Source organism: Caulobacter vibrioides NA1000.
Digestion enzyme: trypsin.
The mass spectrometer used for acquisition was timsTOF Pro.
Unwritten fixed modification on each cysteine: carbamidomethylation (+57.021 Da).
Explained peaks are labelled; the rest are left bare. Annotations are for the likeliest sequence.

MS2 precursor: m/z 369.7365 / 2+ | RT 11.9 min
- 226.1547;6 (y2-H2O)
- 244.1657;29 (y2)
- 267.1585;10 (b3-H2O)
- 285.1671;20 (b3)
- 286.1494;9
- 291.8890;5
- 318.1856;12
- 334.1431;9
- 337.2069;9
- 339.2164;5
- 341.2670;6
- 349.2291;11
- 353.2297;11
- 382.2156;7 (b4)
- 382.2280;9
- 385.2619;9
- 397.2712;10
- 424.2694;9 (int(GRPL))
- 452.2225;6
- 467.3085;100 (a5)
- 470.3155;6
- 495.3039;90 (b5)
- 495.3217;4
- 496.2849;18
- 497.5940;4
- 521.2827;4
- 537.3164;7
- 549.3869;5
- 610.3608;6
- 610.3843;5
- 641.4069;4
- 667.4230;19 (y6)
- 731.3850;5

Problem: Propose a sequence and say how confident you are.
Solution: AGRPLPK
How sure: 95%
Could also be: none

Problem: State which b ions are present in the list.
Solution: b3, b4 and b5.